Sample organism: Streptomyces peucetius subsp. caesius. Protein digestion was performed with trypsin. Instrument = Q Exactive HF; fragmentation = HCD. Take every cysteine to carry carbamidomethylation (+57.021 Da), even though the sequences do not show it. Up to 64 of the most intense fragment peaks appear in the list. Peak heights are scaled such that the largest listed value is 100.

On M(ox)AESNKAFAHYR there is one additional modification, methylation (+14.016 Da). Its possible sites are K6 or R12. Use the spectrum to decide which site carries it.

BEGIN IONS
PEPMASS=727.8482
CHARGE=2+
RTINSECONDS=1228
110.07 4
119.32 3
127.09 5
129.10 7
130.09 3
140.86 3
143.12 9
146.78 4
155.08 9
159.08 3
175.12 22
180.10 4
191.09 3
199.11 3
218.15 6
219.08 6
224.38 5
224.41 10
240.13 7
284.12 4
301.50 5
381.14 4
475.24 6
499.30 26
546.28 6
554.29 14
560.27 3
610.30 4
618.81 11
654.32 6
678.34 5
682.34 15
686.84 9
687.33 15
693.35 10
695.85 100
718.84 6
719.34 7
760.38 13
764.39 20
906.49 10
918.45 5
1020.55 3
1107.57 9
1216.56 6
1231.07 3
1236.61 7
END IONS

K6 accounts for y1 at 175.12, y5 at 693.35 and y6 at 764.39, which R12 cannot do. The modification is placed on K6, which gives M(ox)AESNK(me)AFAHYR.

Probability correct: 90%
Annotated peaks:
- 175.12: y1
- 475.24: y3
- 546.28: y4
- 693.35: y5
- 764.39: y6
- 906.49: y7
- 1020.55: y8
- 1107.57: y9
- 554.29: y9++
- 1236.61: y10
- 618.81: y10++
- 654.32: y11++
- 219.08: b2
- 610.30: y10-NH3++
- 155.08: b2-CH4SO
- 284.12: b3-CH4SO
- 191.09: a2
- 695.85: precursor-CH4SO++
- 718.84: precursor-H2O++
- 719.34: precursor-NH3++
- 110.07: immonium H